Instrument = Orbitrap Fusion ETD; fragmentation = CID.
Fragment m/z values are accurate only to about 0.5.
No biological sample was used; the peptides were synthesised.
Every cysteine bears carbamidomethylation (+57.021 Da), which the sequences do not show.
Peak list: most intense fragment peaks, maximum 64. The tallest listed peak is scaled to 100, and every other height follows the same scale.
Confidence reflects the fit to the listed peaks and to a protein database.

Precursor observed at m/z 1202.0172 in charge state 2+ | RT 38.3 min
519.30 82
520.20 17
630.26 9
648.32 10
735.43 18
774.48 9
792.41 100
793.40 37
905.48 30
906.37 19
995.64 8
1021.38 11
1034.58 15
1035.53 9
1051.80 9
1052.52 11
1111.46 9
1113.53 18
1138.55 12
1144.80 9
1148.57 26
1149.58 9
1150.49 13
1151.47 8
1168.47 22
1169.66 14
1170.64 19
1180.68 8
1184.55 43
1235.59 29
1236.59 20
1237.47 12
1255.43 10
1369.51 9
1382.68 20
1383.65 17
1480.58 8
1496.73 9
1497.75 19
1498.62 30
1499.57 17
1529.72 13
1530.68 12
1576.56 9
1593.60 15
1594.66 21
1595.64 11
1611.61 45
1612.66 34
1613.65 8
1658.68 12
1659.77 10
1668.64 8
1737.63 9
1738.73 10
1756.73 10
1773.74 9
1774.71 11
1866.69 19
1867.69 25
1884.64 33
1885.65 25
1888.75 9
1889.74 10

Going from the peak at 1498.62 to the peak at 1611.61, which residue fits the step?
For a gap of 112.99, the match is leucine or isoleucine (L/I), with residue mass 113.08.

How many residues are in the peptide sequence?
Residue count: 21.

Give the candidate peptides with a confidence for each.
* DGQLTDDEM(+15.99)FSNEIGSEPFQK (confidence 99%)

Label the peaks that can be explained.
y_4 at 519.30; y_5 at 648.32; y_6 at 735.43; y_7 at 792.41; y_8 at 905.48; y_9 at 1034.58; y_10 at 1148.57; y_11 at 1235.59; y_12 at 1382.68; y_13 at 1529.72; y_14 at 1658.68; y_15 at 1773.74; y_16 at 1888.75; y_17^2 at 995.64; y_20^2 at 1144.80; b_6 at 630.26; b_9 at 1021.38; b_10 at 1168.47; b_11 at 1255.43; b_12 at 1369.51; b_13 at 1498.62; b_14 at 1611.61; b_15 at 1668.64; b_17 at 1884.64; y_7-H2O at 774.48; y_15-NH3 at 1756.73; b_10-H2O at 1150.49; b_13-H2O at 1480.58; b_14-H2O at 1593.60; b_14-NH3 at 1594.66; b_16-H2O at 1737.63; b_16-NH3 at 1738.73; b_17-H2O at 1866.69; b_17-NH3 at 1867.69; y_4 M+1 at 520.20; y_7 M+1 at 793.40; y_8 M+1 at 906.37; y_9 M+1 at 1035.53; y_10 M+1 at 1149.58; b_10 M+1 at 1169.66; y_11 M+1 at 1236.59; y_12 M+1 at 1383.65; b_13 M+1 at 1499.57; y_13 M+1 at 1530.68; b_14-NH3 M+1 at 1595.64; b_14 M+1 at 1612.66; y_14 M+1 at 1659.77; y_15 M+1 at 1774.71; b_17 M+1 at 1885.65; y_16 M+1 at 1889.74

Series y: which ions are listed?
y4, y5, y6, y7, y8, y9, y10, y11, y12, y13, y14, y15, y16, y17 and y20.